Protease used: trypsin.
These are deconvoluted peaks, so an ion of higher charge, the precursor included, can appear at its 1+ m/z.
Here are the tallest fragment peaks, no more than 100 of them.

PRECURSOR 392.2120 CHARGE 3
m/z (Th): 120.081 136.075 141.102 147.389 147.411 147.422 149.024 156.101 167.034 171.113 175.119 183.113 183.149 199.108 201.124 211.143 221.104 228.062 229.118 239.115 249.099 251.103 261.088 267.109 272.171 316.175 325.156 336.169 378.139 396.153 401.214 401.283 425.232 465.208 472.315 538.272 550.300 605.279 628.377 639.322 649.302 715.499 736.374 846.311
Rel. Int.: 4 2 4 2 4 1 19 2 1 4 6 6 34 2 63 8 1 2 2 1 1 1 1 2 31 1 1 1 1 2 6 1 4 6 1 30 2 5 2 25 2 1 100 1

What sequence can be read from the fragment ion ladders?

In neutral form, the 3+ precursor at m/z 392.2120 has a mass of 1173.614 Da.

y fragments, read from the C-terminus, starting with one water and one proton (19.018):
y1 175.119: +156.101 = R
y2 272.171: +97.052 = P
y3 401.214: +129.043 = E
y4 538.272: +137.058 = H
y5 639.322: +101.050 = T
y6 736.374: +97.052 = P
Step from the final y ion to the whole peptide (MH+): 438.25 = a stretch that the mass alone does not identify

Partial sequence: {438.25}PTHEPR.

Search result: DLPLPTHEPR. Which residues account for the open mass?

The gap of 438.25 is DLPL, calculated 438.248.
Total: 1173.614 Da calculated, 1173.614 Da from the precursor.

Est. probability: 99%
Matched peaks: 175.119: y1 +R | 272.171: y2 +P | 401.214: y3 +E | 538.272: y4 +H | 639.322: y5 +T | 736.374: y6 +P | 425.232: y7^2 +L | 316.175: y8^3 +P | 229.118: b2 +DL | 201.124: a2 | 171.113: int PT-CO | 183.149: int LP-CO | 199.108: int PT | 211.143: int LP | 221.104: int TH-H2O | 239.115: int TH | 249.099: int HE-H2O | 267.109: int HE | 465.208: int PTHE